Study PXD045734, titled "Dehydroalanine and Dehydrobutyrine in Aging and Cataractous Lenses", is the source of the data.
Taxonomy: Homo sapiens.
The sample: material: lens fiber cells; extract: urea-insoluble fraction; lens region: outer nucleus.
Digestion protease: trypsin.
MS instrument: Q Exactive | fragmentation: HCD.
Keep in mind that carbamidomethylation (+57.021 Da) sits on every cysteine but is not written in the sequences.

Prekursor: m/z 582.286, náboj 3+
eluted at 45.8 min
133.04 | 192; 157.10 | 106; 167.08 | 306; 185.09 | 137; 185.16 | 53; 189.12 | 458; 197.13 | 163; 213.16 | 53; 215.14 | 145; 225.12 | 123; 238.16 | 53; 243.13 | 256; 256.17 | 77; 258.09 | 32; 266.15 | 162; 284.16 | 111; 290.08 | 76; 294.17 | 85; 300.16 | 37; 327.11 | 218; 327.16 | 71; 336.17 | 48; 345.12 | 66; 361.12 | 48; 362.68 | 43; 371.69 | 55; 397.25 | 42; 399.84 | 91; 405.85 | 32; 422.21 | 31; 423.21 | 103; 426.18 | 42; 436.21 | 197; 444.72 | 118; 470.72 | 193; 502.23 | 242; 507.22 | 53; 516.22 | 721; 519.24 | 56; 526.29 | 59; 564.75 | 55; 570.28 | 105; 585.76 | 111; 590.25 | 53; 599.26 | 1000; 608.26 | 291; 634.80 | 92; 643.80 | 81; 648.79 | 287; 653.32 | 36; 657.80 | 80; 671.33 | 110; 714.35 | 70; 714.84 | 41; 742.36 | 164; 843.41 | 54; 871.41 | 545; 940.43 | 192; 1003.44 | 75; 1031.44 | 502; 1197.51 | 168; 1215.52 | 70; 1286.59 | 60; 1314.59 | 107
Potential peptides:
  RHEFTAECPSVLELG (prob. 99%)
Chemical formula: C75H117N21O25S
Explained intensity: 82%
Backbone bonds with an ion: 11 of 14
Protein match: Beta-crystallin A4 (CRYBA4, P53673)
Position in protein: 26-40
Species: Homo sapiens
Precursor neutral mass: 1743.836 Da
Specificity: one end was not made by the enzyme
Order not fixed by the main ion series: R1-H2, L12-E13, L14-G15
Fragment annotation:
189.12 → y2
294.17 → b2
423.21 → b3
570.28 → b4
671.33 → b5
336.17 → b5²⁺
742.36 → b6
371.69 → b6²⁺
871.41 → b7
436.21 → b7²⁺
1031.44 → b8
516.22 → b8²⁺
564.75 → b9²⁺
1215.52 → b10
608.26 → b10²⁺
1314.59 → b11
657.80 → b11²⁺
300.16 → y3-H2O
653.32 → b5-H2O
327.16 → b5-H2O²⁺
362.68 → b6-H2O²⁺
507.22 → b8-H2O²⁺
1197.51 → b10-H2O
599.26 → b10-H2O²⁺
648.79 → b11-H2O²⁺
843.41 → a7
1003.44 → a8
1286.59 → a11
157.10 → PS-CO internal
167.08 → PS-H2O internal
185.09 → PS internal
185.16 → VL-CO internal
213.16 → VL internal
215.14 → LE-CO internal
225.12 → LE-H2O internal
243.13 → LE internal
258.09 → CP internal
266.15 → PSV-H2O internal
284.16 → PSV internal
290.08 → EC internal
327.11 → CPS-H2O internal
345.12 → CPS internal
361.12 → AEC internal
397.25 → PSVL internal
526.29 → PSVLE internal
133.04 → imm. C(cam)